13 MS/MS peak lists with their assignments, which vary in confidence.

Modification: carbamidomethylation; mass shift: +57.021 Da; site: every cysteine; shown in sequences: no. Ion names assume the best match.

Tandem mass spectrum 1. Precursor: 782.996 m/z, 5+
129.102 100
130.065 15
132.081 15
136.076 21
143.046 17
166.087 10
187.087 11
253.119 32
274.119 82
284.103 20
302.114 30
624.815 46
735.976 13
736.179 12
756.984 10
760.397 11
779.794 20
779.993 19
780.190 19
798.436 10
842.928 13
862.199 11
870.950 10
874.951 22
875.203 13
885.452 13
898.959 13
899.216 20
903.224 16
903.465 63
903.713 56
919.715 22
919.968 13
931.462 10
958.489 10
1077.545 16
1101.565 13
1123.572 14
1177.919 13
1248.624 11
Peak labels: y1 166.087 | y2 253.119 | b2 302.114 | b2-H2O 284.103 | a2 274.119 | Imm-Y 136.076
Suggested sequence: DWNNNASKKSLVNWHLQKKGESKTLTDDEYKSF, probability 60%; something unlisted, probability 40%

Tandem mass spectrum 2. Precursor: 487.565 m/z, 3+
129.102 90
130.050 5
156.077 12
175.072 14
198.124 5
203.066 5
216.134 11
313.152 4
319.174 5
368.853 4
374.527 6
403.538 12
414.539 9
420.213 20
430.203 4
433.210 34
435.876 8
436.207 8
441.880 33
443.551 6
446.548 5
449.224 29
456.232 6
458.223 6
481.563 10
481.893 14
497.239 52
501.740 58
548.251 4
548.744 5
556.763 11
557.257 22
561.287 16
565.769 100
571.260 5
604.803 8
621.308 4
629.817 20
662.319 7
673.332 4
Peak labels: y1 156.077 | y4 456.232 | y5 571.260 | y8^2 458.223 | y9^2 501.740 | y10^2 565.769 | y11^2 629.817 | y11^3 420.213 | y12^2 673.332 | y12^3 449.224 | b2 203.066 | y10-H2O^2 556.763 | y10-NH3^2 557.257 | y11-NH3^2 621.308 | b3-H2O 313.152 | a2 175.072 | parent-H2O^3 481.563 | parent-NH3^3 481.893 | int SK-H2O 198.124 | int SK 216.134
Suggested sequence: DSKQSTSRDGSRH, probability 99%

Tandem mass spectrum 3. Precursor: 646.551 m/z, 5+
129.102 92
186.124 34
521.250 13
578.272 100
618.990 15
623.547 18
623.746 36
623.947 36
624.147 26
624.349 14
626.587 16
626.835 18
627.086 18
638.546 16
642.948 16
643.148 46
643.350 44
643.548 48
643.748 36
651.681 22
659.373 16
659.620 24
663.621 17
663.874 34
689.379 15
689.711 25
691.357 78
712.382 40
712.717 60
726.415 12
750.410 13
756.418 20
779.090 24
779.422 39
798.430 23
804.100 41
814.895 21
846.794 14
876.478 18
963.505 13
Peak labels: y5 521.250 | y6 578.272 | y7 691.357 | y9 876.478 | y10 963.505 | y29^5 623.547 | b6 726.415 | b17^3 651.681 | b18^3 689.379 | b22^3 804.100 | b23^3 846.794 | parent-H2O^5 642.948 | parent-NH3^5 643.148 | y29^5 13C 623.746 | y29^5 13C2 623.947 | y29^5 13C3 624.147 | parent-NH3^5 13C 643.350 | parent-NH3^5 13C2 643.548 | parent-NH3^5 13C3 643.748 | b18^3 13C 689.711
Suggested sequence: DVRLIERRGRDEATGEVLSLSGKLGGTRMG, probability 90%

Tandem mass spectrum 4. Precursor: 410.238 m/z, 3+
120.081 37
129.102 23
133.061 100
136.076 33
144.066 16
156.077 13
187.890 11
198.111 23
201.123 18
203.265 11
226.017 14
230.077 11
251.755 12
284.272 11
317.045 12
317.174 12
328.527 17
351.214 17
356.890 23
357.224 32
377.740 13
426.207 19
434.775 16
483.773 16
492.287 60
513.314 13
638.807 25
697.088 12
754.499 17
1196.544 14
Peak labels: y1 133.061 | b4 513.314 | b6 754.499 | b7^2 434.775 | b8^2 492.287 | b8-NH3^2 483.773 | a3 357.224
Suggested sequence: DRLKKINDLN, probability 99%

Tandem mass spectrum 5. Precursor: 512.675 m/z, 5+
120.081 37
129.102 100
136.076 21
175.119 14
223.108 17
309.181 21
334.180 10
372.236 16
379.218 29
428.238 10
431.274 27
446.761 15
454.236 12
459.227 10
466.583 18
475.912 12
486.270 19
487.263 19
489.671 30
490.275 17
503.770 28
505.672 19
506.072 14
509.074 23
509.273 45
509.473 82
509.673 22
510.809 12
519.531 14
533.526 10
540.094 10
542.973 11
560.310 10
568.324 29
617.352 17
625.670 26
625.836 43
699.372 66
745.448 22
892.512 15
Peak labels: y1 175.119 | y3 431.274 | y4 617.352 | y4^2 309.181 | y5 745.448 | y6 892.512 | y6^2 446.761 | y7^2 510.809 | y8^2 568.324 | y8^3 379.218 | y9^2 625.836 | y10^2 699.372 | y10^3 466.583 | y14^3 625.670 | y19^5 489.671 | b4 487.263 | b6-H2O^2 334.180 | b8-H2O^2 459.227 | parent-H2O^5 509.074 | int SRK 372.236 | Imm-F 120.081 | Imm-Y 136.076 | parent-H2O^5 13C 509.273 | parent-H2O^5 13C2 509.473 | parent-H2O^5 13C3 509.673
Suggested sequence: DSRKPTSYVKFDDKFKWQKR, probability 99%

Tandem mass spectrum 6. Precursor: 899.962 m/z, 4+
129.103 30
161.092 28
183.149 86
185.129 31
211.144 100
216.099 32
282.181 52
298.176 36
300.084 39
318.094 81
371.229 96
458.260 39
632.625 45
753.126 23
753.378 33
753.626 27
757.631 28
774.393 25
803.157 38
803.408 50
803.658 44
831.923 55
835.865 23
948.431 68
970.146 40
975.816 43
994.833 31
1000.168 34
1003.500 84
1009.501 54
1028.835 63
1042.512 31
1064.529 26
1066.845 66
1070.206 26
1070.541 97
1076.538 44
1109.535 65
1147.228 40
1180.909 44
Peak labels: y2 161.092 | y4 371.229 | y5 458.260 | b3 318.094 | b28^3 975.816 | b29^3 1009.501 | b3-H2O 300.084 | int PLA 282.181 | int ISP 298.176
Suggested sequence: DSDLGQLTEDKSAKSLGLPRGVHMSTSNTISPLAA, probability 60%; something unlisted, probability 40%

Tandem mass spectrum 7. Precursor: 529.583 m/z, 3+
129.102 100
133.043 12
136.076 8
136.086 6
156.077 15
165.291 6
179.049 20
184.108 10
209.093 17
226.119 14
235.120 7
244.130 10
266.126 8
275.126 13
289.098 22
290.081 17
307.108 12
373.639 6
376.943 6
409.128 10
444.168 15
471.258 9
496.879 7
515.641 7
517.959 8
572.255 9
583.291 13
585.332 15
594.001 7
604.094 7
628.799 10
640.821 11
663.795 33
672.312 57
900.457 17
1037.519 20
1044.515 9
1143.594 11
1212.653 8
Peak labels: y1 179.049 | y2 307.108 | y3 444.168 | y8^2 572.255 | y9^2 628.799 | y10^2 672.312 | b2 244.130 | b8 1044.515 | b10^2 640.821 | y2-H2O 289.098 | y2-NH3 290.081 | y10-NH3^2 663.795 | b2-H2O 226.119 | Imm-C(cam) 133.043
Suggested sequence: DKSIREEWVHQC, probability 99%

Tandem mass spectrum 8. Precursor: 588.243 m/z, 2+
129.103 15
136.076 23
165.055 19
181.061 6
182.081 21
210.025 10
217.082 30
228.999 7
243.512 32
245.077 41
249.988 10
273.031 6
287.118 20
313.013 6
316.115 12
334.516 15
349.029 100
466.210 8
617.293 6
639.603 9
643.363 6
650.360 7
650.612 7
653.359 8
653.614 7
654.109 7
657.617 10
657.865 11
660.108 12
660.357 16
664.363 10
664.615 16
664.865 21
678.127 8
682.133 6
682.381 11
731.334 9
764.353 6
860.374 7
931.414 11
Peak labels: y2 287.118 | y5 617.293 | y6 731.334 | y7 860.374 | y8 931.414 | y8^2 466.210 | b2 245.077 | b3 316.115 | a2 217.082
Suggested sequence: DEAENAMKHM, probability 99%

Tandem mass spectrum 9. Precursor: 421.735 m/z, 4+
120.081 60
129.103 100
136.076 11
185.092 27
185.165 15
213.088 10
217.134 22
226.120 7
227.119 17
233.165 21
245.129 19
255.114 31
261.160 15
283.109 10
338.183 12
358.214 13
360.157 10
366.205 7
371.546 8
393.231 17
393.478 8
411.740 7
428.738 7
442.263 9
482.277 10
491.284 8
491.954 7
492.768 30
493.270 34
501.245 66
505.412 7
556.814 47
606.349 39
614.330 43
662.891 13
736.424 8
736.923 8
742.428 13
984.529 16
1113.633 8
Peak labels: y2 338.183 | y3 501.245 | y4 614.330 | y5 742.428 | y6^2 428.738 | y8 984.529 | y8^2 492.768 | y9^2 556.814 | y9^3 371.546 | y10^2 606.349 | y11^2 662.891 | y11^3 442.263 | y12^2 736.424 | y12^3 491.284 | b2 213.088 | b3 360.157 | a2 185.092 | int PF-CO 217.134 | int FL-CO 233.165 | int PF 245.129 | int FL 261.160 | int PFL 358.214 | Imm-F 120.081 | Imm-Y 136.076 | y8^2 13C 493.270 | y12^2 13C 736.923
Suggested sequence: DPFLVKGANKLYRY, probability 99%

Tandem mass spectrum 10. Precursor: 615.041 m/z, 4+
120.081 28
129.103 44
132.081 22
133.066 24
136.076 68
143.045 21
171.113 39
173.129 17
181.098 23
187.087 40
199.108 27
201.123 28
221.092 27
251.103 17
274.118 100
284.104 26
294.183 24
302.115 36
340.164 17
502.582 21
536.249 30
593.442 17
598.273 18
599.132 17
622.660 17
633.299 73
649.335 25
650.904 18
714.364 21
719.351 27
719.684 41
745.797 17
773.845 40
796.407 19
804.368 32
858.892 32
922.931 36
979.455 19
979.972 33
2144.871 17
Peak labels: y5 536.249 | y6 633.299 | y15^2 773.845 | y17^2 858.892 | y19^2 922.931 | y20^2 979.455 | y22^3 719.351 | b2 302.115 | b2-H2O 284.104 | a2 274.118 | y22^3 13C 719.684
Suggested sequence: DWPTLGAAVSGGARCHSTPPPHDA, probability 90%

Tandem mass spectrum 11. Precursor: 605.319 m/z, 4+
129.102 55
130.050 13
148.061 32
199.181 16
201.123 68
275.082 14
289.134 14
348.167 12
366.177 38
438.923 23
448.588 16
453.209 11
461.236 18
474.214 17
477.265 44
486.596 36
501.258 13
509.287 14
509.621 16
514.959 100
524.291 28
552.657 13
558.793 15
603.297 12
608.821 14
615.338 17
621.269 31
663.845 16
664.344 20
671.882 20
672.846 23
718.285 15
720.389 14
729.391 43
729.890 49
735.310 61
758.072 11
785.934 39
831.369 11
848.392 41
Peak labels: y1 148.061 | y4 461.236 | y5 621.269 | y6 735.310 | y7 848.392 | b3 366.177 | b4 453.209 | b8^2 501.258 | b10^2 608.821 | b11^2 672.846 | b12^2 729.391 | b12^3 486.596 | b13^2 785.934 | b13^3 524.291 | y1-H2O 130.050 | y6-NH3 718.285 | y7-NH3 831.369 | b3-H2O 348.167 | b11-H2O^2 663.845 | b12-H2O^2 720.389 | a2 201.123 | int NC 275.082 | int CK 289.134 | int NCKA 474.214 | b11-H2O^2 13C 664.344 | b12^2 13C 729.890
Suggested sequence: DLHSKYEKSKQILLNCKANE, probability 99%

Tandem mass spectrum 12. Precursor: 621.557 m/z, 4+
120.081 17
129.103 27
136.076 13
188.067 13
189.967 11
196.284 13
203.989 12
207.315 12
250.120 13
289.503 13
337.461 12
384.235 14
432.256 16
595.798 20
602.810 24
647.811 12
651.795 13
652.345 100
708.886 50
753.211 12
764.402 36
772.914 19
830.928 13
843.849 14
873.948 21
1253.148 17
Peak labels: y4 432.256 | y10^2 595.798 | y11^2 652.345 | y12^2 708.886 | y13^2 772.914 | y15^2 873.948 | y13-NH3^2 764.402 | int INR 384.235 | Imm-F 120.081
Suggested sequence: DKFQSMSDQIINRIDEMGTRV, probability 90%

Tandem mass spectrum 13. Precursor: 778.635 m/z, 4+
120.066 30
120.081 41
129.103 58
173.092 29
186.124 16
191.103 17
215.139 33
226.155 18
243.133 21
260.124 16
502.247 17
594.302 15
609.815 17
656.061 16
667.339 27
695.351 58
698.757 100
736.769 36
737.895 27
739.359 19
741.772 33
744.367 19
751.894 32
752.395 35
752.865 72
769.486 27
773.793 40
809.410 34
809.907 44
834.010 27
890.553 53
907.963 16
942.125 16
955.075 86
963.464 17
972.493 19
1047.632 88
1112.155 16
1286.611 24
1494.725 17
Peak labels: y1 120.066 | y2 191.103 | y15 1494.725 | y19^2 963.464 | b12^2 667.339 | b14^2 752.865 | b14^3 502.247 | b15^2 809.410 | y2-H2O 173.092 | y3-H2O 260.124 | y15-NH3^2 739.359 | Imm-F 120.081 | b15^2 13C 809.907
Suggested sequence: DPKPRSMISSSFNGLPLSRPNYGSTGSSAT, probability 60%; something unlisted, probability 40%

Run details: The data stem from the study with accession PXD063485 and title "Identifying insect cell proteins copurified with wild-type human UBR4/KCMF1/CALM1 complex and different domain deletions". Species sampled: Trichoplusia ni. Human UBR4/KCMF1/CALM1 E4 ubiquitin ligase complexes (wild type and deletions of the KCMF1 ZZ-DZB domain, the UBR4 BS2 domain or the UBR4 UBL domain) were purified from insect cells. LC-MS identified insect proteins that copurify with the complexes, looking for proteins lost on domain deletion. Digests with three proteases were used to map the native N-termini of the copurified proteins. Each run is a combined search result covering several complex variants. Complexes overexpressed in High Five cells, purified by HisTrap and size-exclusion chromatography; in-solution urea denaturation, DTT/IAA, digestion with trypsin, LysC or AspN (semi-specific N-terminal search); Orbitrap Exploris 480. The digest was prepared with Asp-N. Instrument and fragmentation method: Orbitrap Exploris 480, HCD.